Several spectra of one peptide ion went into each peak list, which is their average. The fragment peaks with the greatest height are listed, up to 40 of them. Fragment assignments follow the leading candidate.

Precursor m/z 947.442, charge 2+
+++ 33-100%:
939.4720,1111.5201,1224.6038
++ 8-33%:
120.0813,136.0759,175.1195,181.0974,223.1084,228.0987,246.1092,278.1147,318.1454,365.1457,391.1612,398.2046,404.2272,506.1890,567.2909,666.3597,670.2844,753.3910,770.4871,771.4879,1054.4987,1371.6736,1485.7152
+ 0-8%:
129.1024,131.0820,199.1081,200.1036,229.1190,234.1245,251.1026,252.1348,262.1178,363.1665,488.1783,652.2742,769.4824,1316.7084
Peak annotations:
* 120.0813 = imm. F
* 131.0820 = a2
* 136.0759 = imm. Y
* 175.1195 = y1
* 223.1084 = int. SY-CO
* 228.0987 = b3-H2O
* 234.1245 = int. NF-CO
* 246.1092 = b3
* 251.1026 = int. SY
* 262.1178 = int. NF
* 278.1147 = int. YN
* 365.1457 = int. SYN
* 391.1612 = b4-H2O
* 404.2272 = y4
* 506.1890 = b5-NH3
* 567.2909 = y5
* 652.2742 = b6-H2O
* 666.3597 = y6
* 670.2844 = b6
* 753.3910 = y7
* 939.4720 = y8
* 1054.4987 = y9
* 1111.5201 = y10
* 1224.6038 = y11
* 1371.6736 = y12
* 1485.7152 = y13
Likeliest peptide: SASYNFLGDWSVYGTAR, high
Calculated mass: 1892.8693 Da
Intensity explained: 82%
Bonds covered: 12 of 16
From protein: MltA-interacting protein (mipA, P0A908)
Residues: 202-218
Residues whose order the peaks leave open: S1-S3, G14-A16

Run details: Sample species: Escherichia coli. The peptide ions were fragmented by HCD.